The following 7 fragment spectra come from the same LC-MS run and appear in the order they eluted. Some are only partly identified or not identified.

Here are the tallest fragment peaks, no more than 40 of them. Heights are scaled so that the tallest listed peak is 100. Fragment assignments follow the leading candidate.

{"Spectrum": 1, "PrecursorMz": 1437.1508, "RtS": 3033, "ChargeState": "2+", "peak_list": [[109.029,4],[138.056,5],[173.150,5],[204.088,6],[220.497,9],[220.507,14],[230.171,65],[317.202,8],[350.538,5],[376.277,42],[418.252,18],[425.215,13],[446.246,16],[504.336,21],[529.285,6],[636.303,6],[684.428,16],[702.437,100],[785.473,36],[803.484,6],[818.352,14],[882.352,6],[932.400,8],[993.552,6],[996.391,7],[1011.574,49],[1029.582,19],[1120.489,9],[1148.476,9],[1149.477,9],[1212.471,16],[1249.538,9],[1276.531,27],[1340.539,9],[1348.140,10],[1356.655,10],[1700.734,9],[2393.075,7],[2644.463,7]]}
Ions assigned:
* 376.277 = y1+ +K(tmt)
* 504.336 = y2+ +Q
* 702.437 = y4+ +PT
* 317.202 = b1+ +(tmt)-S
* 446.246 = b2+ +E
* 882.352 = b5+ +M(ox)C(cam)E
* 996.391 = b6+ +N
* 1212.471 = b8+ +SE
* 1340.539 = b9+ +Q
* 684.428 = y4-H2O+
* 785.473 = y5-H3PO4+
* 1011.574 = y7-H3PO4+
* 529.285 = b3-CH4SO+
* 818.352 = b5-CH4SO+
* 932.400 = b6-CH4SO+
* 1148.476 = b8-CH4SO+
* 1276.531 = b9-CH4SO+
* 1700.734 = b13-CH4SO+
* 418.252 = a2+
* 425.215 = int. QPQA
* 230.171 = whole tag
* 1149.477 = b8-CH4SO+ isotope
Candidates, best first:
#1 (tmt)-SEM(ox)C(cam)ENSEQPQAQPET(ph)PTQK(tmt) (very high)
Chemical formula: C108[13C]8H188N29[15N]2O47PS2
Calculated mass: 2872.2662 Da
Intensity explained: 79%
From protein: Reticulon-3 (Rtn3, Q9ES97)
Location: 509-528

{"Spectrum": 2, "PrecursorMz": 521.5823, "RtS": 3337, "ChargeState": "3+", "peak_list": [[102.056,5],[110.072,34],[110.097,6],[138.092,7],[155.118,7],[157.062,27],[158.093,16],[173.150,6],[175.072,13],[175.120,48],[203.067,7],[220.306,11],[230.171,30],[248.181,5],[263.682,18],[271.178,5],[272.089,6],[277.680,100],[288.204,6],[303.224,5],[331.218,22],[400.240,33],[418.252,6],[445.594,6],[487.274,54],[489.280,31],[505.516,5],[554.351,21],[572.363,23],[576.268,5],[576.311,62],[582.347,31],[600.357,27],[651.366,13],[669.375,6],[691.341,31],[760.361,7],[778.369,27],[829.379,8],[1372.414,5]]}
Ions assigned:
* 175.120 = y1+ +R
* 288.204 = y2+ +L
* 489.280 = y4+ +SN
* 576.311 = y5+ +S
* 691.341 = y6+ +D
* 778.369 = y7+ +S
* 331.218 = b1+ +(tmt)-T
* 418.252 = b2+ +S
* 158.093 = y1-NH3+
* 271.178 = y2-NH3+
* 760.361 = y7-H2O+
* 400.240 = b2-H2O+
* 487.274 = b3-H3PO4+
* 600.357 = b4-H3PO4+
* 303.224 = a1+
* 157.062 = int. SS-H2O
* 175.072 = int. SS
* 203.067 = int. SD
* 230.171 = whole tag
Candidates, best first:
#1 (tmt)-TSS(ph)LSSDSSNLR (moderate)
#2 (tmt)-TSSLS(ph)SDSSNLR (very low)
Too few site-determining ions to place the modification firmly.
From protein: Dysbindin domain-containing protein 2 (Dbndd2, Q9CRD4)
Location: 115-126

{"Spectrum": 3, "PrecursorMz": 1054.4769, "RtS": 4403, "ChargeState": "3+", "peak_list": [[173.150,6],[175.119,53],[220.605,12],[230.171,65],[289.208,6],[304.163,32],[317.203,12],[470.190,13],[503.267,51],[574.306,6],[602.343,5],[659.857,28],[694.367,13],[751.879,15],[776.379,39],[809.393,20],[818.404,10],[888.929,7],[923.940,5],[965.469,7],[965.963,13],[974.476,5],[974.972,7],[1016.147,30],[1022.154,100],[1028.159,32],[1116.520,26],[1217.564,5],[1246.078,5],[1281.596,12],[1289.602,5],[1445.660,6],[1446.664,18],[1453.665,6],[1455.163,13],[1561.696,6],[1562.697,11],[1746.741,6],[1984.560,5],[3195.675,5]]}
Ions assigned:
* 175.119 = y1+ +R
* 304.163 = y2+ +E
* 776.379 = y6+
* 1116.520 = y9+ +PQD
* 1217.564 = y10+ +T
* 1446.664 = y13+ +SAA
* 1561.696 = y14+ +D
* 317.203 = b1+ +(tmt)-S
* 503.267 = b3+ +AD
* 574.306 = b4+ +A
* 602.343 = b8++
* 659.857 = b9++ +D
* 694.367 = b10-H3PO4++
* 751.879 = b11-H3PO4++
* 809.393 = b12-H3PO4++
* 923.940 = b15-H3PO4++
* 974.476 = b16-H3PO4++
* 289.208 = a1+
* 470.190 = int. PQDE
* 230.171 = whole tag
* 974.972 = b16-H3PO4++ isotope
* 1562.697 = y14+ isotope
Candidates, best first:
#1 (tmt)-SADAGSQK(tmt)DS(ph)DDSAATPQDETIEER (very high)
Chemical formula: C118[13C]8H204N33[15N]2O57P
Calculated mass: 3160.4087 Da
Intensity explained: 61%
From protein: Triple functional domain protein (Trio, Q0KL02)
Location: 1809-1833

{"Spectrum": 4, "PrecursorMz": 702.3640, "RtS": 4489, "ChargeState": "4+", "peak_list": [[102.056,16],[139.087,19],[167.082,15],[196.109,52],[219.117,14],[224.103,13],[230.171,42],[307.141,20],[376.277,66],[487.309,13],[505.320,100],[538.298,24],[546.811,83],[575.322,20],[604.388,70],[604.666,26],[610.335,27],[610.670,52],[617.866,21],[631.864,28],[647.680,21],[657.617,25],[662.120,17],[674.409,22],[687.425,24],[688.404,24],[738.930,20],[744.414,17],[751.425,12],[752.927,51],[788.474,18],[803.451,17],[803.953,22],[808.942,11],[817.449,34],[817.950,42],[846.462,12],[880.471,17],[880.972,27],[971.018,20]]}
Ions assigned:
* 376.277 = y1+ +K(tmt)
* 505.320 = y2+ +E
* 604.388 = y3+ +V
* 751.425 = y4+ +M(ox)
* 546.811 = b8++
* 575.322 = b9++ +G
* 631.864 = b10++ +L
* 688.404 = b11++ +L
* 752.927 = b12++ +E
* 817.449 = b13++ +E
* 487.309 = y2-H2O+
* 687.425 = y4-CH4SO+
* 788.474 = y5-CH4SO+
* 538.298 = b8-NH3++
* 744.414 = b12-NH3++
* 808.942 = b13-NH3++
* 880.471 = b15-H3PO4++
* 102.056 = E immonium
* 230.171 = whole tag
* 817.950 = b13++ isotope
* 880.972 = b15-H3PO4++ isotope
Candidates, best first:
#1 (tmt)-RRPGPSPDGLLEEGS(ph)PTM(ox)VEK(tmt) (high)
Chemical formula: C111[13C]8H199N30[15N]2O41PS
Calculated mass: 2805.4138 Da
Intensity explained: 63%
From protein: Anoctamin-8 (Ano8, Q6PB70)
Location: 623-643

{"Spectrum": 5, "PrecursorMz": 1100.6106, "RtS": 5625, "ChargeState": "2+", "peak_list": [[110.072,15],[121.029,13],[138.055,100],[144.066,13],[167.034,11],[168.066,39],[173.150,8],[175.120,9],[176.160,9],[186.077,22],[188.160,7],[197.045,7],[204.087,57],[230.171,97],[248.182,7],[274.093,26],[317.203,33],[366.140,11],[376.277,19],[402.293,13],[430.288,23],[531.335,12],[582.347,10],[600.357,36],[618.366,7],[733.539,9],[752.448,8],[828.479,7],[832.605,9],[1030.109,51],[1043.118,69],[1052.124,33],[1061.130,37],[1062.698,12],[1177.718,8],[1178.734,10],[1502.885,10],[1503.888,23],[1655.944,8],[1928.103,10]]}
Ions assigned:
* 376.277 = y1+ +K(tmt)
* 733.539 = y2+ +K(tmt)
* 832.605 = y3+ +V
* 1062.698 = y5+ +TE
* 1177.718 = y6+ +D
* 1502.885 = y9+ +PLD
* 317.203 = b1+ +(tmt)-S
* 430.288 = b2+ +L
* 531.335 = b3+ +T
* 600.357 = b4-H3PO4+
* 402.293 = a2+
* 230.171 = whole tag
Candidates, best first:
#1 (tmt)-SLTS(ph)PLDDTEVK(tmt)K(tmt) (very high)
Chemical formula: C85[13C]12H166N18[15N]3O33P
Calculated mass: 2199.2008 Da
Intensity explained: 31%
From protein: Vesicle-associated membrane protein-associated protein B (Vapb, Q9QY76)
Location: 156-168

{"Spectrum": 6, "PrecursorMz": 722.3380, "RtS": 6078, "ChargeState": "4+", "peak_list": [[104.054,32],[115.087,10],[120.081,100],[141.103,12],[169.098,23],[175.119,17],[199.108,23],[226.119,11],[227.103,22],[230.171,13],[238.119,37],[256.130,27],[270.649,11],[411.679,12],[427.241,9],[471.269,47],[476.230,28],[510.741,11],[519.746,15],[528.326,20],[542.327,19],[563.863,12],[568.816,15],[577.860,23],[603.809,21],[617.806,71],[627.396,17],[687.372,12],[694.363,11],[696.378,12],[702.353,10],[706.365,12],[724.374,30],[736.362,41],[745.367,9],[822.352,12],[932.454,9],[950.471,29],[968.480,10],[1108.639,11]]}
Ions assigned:
* 175.119 = y1+ +R
* 471.269 = y5+
* 822.352 = y8+ +PSS(ph)
* 411.679 = y8++
* 476.230 = b6++
* 519.746 = b7++ +S
* 617.806 = b9++ +PV
* 745.367 = b12++ +PAS
* 270.649 = y6-H3PO4++
* 724.374 = y8-H3PO4+
* 950.471 = y10-H3PO4+
* 542.327 = b3-H3PO4+
* 427.241 = b6-H3PO4++
* 510.741 = b7-H2O++
* 568.816 = b9-H3PO4++
* 696.378 = b12-H3PO4++
* 736.362 = b12-H2O++
* 141.103 = int. PA-CO
* 169.098 = int. PA
* 199.108 = int. PE-CO
* 226.119 = int. PGA
* 227.103 = int. PE
* 238.119 = int. PAS-H2O
* 256.130 = int. PAS
* 104.054 = M immonium
* 120.081 = F immonium
* 230.171 = whole tag
Candidates, best first:
#1 (tmt)-SRS(ph)PVDSPVPASMFAPEPSS(ph)PGAAR (moderate)
#2 (tmt)-S(ph)RSPVDSPVPASMFAPEPSS(ph)PGAAR (very low)
Too few site-determining ions to place the modification firmly.
From protein: GTP-binding protein 1 (Gtpbp1, O08582)
Location: 6-30

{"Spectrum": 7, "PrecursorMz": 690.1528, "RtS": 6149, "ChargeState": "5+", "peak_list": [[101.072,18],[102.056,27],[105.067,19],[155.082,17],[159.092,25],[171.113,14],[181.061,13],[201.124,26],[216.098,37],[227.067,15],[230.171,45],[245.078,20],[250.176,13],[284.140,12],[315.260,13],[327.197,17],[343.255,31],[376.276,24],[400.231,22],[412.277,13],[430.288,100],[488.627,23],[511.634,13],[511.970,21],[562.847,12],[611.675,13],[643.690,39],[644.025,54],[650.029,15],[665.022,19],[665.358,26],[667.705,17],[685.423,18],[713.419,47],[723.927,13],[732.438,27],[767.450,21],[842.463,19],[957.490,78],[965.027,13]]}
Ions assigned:
* 400.231 = y4+
* 327.197 = y6++ +PR
* 562.847 = y8++ +K(tmt)N
* 732.438 = y11++ +PLE
* 488.627 = y11+++
* 343.255 = b1+ +(tmt)-L
* 430.288 = b2+ +S
* 713.419 = b4+ +PW
* 842.463 = b5+ +E
* 957.490 = b6+ +D
* 723.927 = y11-NH3++
* 412.277 = b2-H2O+
* 315.260 = a1+
* 685.423 = a4+
* 201.124 = int. LS
* 216.098 = int. SQ
* 227.067 = int. ED-H2O
* 245.078 = int. ED
* 284.140 = int. PW
* 101.072 = Q immonium
* 102.056 = E immonium
* 159.092 = W immonium
* 230.171 = whole tag
Candidates, best first:
#1 (tmt)-LSPWEDLSQAPTM(ox)DS(ph)PLEK(tmt)NPRPAGR (low)
#2 (tmt)-LSPWEDLS(ph)QAPTM(ox)DSPLEK(tmt)NPRPAGR (very low)
#3 (tmt)-LSPWEDLSQAPT(ph)M(ox)DSPLEK(tmt)NPRPAGR (very low)
Too few site-determining ions to place the modification firmly.
From protein: Phospholipid phosphatase-related protein type 2 (Plppr2, Q8VCY8)
Location: 298-323

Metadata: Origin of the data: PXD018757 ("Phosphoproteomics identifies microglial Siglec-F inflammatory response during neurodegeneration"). Derived from Mus musculus. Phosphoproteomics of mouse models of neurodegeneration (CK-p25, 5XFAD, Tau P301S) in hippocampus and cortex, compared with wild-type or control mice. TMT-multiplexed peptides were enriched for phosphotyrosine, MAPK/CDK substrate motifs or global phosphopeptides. The digest was prepared with trypsin. Fragmentation = HCD.